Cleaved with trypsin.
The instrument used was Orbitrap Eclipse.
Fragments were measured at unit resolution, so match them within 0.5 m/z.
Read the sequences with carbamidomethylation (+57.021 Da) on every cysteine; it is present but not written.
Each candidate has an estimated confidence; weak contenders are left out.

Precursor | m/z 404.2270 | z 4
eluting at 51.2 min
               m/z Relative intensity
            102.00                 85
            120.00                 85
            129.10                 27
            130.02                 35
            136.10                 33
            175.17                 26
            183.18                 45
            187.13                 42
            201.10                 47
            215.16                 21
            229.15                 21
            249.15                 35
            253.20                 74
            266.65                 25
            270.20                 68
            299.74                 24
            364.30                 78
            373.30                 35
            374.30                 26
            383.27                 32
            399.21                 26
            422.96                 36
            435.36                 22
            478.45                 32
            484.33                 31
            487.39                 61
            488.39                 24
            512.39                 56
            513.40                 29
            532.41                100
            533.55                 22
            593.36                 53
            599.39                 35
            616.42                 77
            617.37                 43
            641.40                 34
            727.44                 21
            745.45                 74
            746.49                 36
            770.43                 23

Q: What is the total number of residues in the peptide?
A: Peptide length = 13 residues.

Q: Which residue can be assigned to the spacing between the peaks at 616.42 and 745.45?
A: The gap is 129.03, which matches glutamate (E), residue mass 129.04.

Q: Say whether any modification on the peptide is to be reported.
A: No, nothing to report.

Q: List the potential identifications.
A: LRLEEEVEELRAK (0.99)

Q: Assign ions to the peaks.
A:
- 129.10: y(1)-H2O
- 270.20: b(2)
- 373.30: y(6)(2+)
- 374.30: y(3)
- 383.27: b(3)
- 422.96: y(7)(2+)
- 435.36: b(7)(2+)
- 487.39: y(4)
- 488.39: y(4) 13C
- 512.39: b(4)
- 616.42: y(5)
- 641.40: b(5)
- 727.44: y(6)-H2O
- 745.45: y(6)
- 746.49: y(6) 13C
- 770.43: b(6)

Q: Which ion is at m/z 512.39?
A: At m/z 512.39: b(4), corresponding to the first 4 residues (LRLE), charge 1+.